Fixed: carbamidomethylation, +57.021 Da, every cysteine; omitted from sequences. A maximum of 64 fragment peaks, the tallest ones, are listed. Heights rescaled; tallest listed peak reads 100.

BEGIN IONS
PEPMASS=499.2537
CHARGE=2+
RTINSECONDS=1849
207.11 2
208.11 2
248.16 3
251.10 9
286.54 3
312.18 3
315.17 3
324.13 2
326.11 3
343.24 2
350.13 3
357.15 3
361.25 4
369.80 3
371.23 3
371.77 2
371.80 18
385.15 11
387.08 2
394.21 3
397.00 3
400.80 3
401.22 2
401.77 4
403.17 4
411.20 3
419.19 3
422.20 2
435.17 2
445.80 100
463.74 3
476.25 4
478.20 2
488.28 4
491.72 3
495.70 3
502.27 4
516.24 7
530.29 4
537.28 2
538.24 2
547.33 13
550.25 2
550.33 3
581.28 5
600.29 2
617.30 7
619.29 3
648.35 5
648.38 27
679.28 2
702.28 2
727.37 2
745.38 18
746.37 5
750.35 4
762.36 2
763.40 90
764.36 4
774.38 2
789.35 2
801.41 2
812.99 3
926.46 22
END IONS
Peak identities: {"248.16": "y2 +TK", "361.25": "y3 +L", "547.33": "y4 +W", "648.38": "y5 +T", "763.40": "y6 +D", "926.46": "y7 +Y", "463.74": "y7^2", "750.35": "b6", "343.24": "y3-18", "530.29": "y4-17", "745.38": "y6-18", "746.37": "y6-17", "502.27": "int TWLT", "516.24": "int DTWL"}
Potential peptides:
1) AYDTWLTK | 0.99
Modifications: none
Molecular formula: C47H68N10O14
Calculated mass: 996.4916 Da
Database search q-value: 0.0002
Protein match: Amidase family protein (CCNA_01384, A0A0H3C7T1)
Protein's organism: Caulobacter vibrioides

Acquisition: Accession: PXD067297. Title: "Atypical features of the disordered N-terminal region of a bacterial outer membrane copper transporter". This sample is of Caulobacter vibrioides NA1000 origin. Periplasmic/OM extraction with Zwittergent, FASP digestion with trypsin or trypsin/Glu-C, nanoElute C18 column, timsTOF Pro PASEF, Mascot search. Conditions of this sample: strain: NA1000; medium: PYE. Cleavage enzyme: trypsin. Acquired on timsTOF Pro.